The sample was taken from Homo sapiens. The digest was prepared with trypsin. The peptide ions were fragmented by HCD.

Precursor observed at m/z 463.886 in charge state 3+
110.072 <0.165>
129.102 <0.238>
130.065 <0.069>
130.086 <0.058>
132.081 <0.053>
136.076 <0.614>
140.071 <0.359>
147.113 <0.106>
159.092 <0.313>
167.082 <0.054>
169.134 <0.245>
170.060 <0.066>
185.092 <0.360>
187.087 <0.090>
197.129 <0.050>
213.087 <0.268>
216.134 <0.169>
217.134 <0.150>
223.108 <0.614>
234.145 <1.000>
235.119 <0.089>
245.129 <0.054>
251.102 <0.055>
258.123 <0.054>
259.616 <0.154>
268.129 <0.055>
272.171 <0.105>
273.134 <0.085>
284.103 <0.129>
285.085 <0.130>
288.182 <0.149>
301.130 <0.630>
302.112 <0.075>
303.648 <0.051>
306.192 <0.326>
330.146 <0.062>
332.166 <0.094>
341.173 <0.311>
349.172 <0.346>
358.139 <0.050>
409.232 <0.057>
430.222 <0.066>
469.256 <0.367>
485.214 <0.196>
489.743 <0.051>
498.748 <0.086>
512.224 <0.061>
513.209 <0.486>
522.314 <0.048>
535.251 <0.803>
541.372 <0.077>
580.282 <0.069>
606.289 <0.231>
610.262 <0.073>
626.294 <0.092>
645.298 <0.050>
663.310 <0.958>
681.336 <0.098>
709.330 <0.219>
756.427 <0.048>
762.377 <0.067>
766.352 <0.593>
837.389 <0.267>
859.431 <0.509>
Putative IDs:
- Q(deam)TYHPVGAWDSK | confident
Monoisotopic mass: 1388.6361 Da | Source protein: Lysozyme g-like protein 2 (LYG2, Q86SG7) | Observed mass: 1388.636 Da | Order taken from the database: Q1-T2
Ions assigned:
| m/z | ion |
|---|---|
| 234.145 | y2+ |
| 663.310 | y6+ |
| 535.251 | y4+ |
| 301.130 | int. YH |
| 136.076 | imm. Y |
| 766.352 | b7-H2O+ |
| 859.431 | y8+ |
| 513.209 | b4-H2O+ |
| 349.172 | y3+ |
| 159.092 | imm. W |
| 213.087 | b2-H2O+ |
| 837.389 | b8-H2O+ |
| 169.134 | int. PV-CO |
| 129.102 | y1-H2O+ |
| 606.289 | y5+ |
| 709.330 | b6-H2O+ |
| 216.134 | y2-H2O+ |
| 110.072 | imm. H |
| 259.616 | y4-NH3++ |
| 147.113 | y1+ |
| 626.294 | int. PVGAWD |
| 235.119 | int. HP |
| 498.748 | y9++ |
| 273.134 | int. YH-CO |
| 302.112 | int. WD |
| 610.262 | b5-H2O+ |
| 580.282 | y10++ |
| 762.377 | y7+ |
| 430.222 | y8++ |
| 130.086 | y1-NH3+ |
| 268.129 | y4++ |
| 258.123 | int. AW |
| 303.648 | y5++ |
| 489.743 | y9-H2O++ |
| 197.129 | int. PV |
| 645.298 | y6-H2O+ |